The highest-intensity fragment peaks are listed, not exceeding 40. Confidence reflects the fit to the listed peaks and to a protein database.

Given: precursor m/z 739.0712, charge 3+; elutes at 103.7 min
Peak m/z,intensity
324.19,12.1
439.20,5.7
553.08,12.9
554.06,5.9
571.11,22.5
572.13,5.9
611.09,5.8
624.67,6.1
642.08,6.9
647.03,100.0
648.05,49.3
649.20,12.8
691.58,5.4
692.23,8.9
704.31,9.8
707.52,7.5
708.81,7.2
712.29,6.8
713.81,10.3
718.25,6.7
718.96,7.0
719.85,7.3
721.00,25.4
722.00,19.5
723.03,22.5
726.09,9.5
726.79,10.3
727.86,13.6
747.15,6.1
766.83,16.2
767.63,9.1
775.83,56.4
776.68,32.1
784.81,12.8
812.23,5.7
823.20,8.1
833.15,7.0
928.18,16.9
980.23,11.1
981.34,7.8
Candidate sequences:
1. DLQTIASSVVLAALSVPPYDR, probability 0.60
Neutral mass: 2214.192 Da
Peak annotations: 647.03 -> y5, 775.83 -> b16-H2O++, 648.05 -> y5 isotope, 571.11 -> b5, 784.81 -> b16++, 324.19 -> y5++, 692.23 -> b14++, 823.20 -> y16++, 712.29 -> b7-NH3, 572.13 -> b5 isotope

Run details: Proteolysis was carried out with trypsin. Tandem mass spectra were obtained by CID. Fragment m/z values are accurate only to about 0.5.